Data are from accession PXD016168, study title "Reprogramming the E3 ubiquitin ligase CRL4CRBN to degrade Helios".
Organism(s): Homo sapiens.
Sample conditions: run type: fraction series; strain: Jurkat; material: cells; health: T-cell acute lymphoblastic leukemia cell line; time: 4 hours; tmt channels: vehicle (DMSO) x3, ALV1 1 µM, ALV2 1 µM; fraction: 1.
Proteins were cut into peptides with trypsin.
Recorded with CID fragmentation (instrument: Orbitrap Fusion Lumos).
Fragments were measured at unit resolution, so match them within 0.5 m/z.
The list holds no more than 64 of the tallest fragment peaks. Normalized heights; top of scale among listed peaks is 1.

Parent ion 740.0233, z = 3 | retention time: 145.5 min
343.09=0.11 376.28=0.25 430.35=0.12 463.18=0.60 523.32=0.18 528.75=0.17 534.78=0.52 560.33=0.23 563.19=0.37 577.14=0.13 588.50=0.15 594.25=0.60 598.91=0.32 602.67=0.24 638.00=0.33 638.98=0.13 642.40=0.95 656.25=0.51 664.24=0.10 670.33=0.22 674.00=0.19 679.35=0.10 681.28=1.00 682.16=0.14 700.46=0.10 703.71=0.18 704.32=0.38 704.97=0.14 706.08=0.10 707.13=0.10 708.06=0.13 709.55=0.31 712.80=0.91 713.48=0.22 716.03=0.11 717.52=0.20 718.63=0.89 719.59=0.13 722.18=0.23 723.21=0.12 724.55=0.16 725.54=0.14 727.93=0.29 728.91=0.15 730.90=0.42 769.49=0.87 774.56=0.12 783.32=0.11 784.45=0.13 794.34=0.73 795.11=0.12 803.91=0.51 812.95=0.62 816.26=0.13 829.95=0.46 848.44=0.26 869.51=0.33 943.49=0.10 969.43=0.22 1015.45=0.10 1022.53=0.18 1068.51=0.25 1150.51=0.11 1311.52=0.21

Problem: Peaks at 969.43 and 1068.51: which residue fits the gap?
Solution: Spacing 99.08 -> valine (V), residue mass 99.07.

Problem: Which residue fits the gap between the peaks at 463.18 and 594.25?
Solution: The separation is 131.07, consistent with methionine (M) at residue mass 131.04.

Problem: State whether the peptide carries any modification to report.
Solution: Yes, this peptide carries a TMT 6/10/11-plex tag on the N-terminus, carbamidomethylation on C4 and carbamidomethylation on C15.

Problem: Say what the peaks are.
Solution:
430.35  b_2
463.18  y_3
563.19  b_8++
594.25  y_4
598.91  b_9++
656.25  b_10++
664.24  y_5-NH3
674.00  y_12-H2O++
681.28  y_5
682.16  y_5 13C
712.80  b_11++
769.49  b_12++
794.34  y_6
803.91  b_13-H2O++
812.95  b_13++
869.51  b_14-H2O++
969.43  b_6
1022.53  y_8 or b_16++
1068.51  b_7
1150.51  y_10
1311.52  b_10

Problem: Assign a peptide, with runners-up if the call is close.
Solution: [TMT6plex]-TVYC[Carbamidomethyl]TDVGADLLSMC[Carbamidomethyl]QR (confidence 99%)

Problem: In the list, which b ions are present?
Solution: b2, b6, b7, b8, b9, b10, b11, b12 and b13.